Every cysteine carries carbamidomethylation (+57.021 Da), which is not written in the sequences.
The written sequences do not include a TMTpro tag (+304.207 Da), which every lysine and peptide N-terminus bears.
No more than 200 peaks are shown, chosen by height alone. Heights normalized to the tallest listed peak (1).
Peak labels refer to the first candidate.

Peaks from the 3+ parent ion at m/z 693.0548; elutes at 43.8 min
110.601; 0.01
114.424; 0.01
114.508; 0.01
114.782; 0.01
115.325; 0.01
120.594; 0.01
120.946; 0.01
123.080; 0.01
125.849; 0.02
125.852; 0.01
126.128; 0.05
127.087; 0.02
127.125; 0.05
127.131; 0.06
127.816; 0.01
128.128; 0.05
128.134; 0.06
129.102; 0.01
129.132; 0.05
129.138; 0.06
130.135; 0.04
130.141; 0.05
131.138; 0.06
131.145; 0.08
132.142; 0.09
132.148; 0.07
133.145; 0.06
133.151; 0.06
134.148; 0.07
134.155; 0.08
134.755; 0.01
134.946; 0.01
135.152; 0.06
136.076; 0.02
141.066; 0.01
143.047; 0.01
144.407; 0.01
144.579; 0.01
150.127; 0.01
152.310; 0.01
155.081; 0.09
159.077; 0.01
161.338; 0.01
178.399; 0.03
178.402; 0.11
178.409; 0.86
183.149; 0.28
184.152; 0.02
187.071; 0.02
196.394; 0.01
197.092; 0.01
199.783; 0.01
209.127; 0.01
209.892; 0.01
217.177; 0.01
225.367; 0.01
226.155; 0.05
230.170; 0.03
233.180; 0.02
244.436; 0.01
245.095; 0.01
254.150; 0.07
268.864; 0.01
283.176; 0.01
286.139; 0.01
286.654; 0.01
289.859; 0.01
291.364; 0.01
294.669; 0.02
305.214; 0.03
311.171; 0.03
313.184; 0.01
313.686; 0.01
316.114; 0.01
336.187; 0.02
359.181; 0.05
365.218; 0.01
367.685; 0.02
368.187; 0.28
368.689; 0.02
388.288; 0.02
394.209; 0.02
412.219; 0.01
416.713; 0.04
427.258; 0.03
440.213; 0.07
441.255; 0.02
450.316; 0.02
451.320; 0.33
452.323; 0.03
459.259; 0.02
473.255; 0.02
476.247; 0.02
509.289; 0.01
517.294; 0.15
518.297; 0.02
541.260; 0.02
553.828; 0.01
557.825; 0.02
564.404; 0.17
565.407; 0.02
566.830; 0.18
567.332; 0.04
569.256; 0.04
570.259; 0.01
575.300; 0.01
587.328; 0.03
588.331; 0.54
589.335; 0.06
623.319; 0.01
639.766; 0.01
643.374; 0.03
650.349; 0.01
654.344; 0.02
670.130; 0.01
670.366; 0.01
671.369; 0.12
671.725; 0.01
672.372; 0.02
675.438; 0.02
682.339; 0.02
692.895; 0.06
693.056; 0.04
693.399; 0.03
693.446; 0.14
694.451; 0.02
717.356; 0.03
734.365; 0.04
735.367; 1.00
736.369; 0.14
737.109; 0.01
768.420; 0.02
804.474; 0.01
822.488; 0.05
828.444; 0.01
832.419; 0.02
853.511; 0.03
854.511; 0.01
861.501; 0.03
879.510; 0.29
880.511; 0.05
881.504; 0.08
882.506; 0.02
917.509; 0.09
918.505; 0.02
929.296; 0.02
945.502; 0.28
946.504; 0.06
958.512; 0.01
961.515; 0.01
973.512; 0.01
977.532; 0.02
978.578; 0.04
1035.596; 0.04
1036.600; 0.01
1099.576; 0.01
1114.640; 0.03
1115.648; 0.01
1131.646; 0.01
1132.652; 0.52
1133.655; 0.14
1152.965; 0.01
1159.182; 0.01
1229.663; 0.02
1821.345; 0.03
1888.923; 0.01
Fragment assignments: 126.13 tag reporter, 127.09 int. PG-CO, 127.13 tag reporter, 127.13 tag reporter, 128.13 tag reporter, 128.13 tag reporter, 129.13 tag reporter, 129.14 tag reporter, 130.14 tag reporter, 130.14 tag reporter, 131.14 tag reporter, 131.15 tag reporter, 132.14 tag reporter, 132.15 tag reporter, 133.15 tag reporter, 133.15 tag reporter, 134.15 tag reporter, 134.16 tag reporter, 135.15 tag reporter, 155.08 int. PG, 159.08 int. DA-CO, 187.07 int. DA, 245.10 int. M[+15.9949]P, 254.15 int. PGV, 286.14 int. VGE, 305.21 whole tag, 311.17 int. PGVG, 316.11 int. GEE, 365.22 int. PLPG, 440.21 int. PGVGE, 451.32 y1, 452.32 y1+i, 517.29 b2, 518.30 b2+i, 557.83 y8-H2O^2, 564.40 y2, 565.41 y2+i, 566.83 y8^2, 567.33 y8^2+i, 569.26 int. PGVGEE, 570.26 int. PGVGEE+i, 588.33 b3, 589.34 b3+i, 671.37 b4-CH4SO, 671.73 p-CH4SO^3, 672.37 b4-CH4SO+i, 675.44 y3-H2O, 693.06 p^3, 717.36 b4-H2O, 735.37 b4, 736.37 b4+i, 768.42 b5-CH4SO, 804.47 y4-H2O, 822.49 y4, 832.42 b5, 861.50 y5-H2O, 879.51 y5, 880.51 y5+i, 881.50 b6-CH4SO, 882.51 b6-CH4SO+i, 917.51 a6, 918.51 a6+i, 945.50 b6, 946.50 b6+i, 978.58 y6, 1035.60 y7, 1036.60 y7+i, 1099.58 b8, 1114.64 y8-H2O, 1115.65 y8-H2O+i, 1132.65 y8, 1133.66 y8+i
Proposed sequence: PDAM[+15.9949]PLPGVGEELK - 0.99
Molecular formula: C80[13C]14H155N17[15N]4O28S
Share of listed intensity explained: 67%
Cleavages seen: 11 of 13
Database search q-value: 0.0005
From protein: S-adenosylhomocysteine hydrolase-like protein 1 (AHCYL1, O43865)
Taxon: Homo sapiens
Precursor neutral mass: 2076.143 Da
Peptide ends: one end was not made by the enzyme

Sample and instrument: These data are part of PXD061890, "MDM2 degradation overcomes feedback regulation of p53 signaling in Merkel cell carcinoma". The sample comes from Homo sapiens. Cells lysed in 8 M urea/EPPS, reduced (TCEP), alkylated (iodoacetamide), methanol-chloroform precipitated, trypsin digested, TMT labelled and fractionated; analysed on Orbitrap Fusion Lumos. The enzyme used for digestion was trypsin. Setup: Orbitrap Fusion Lumos, HCD.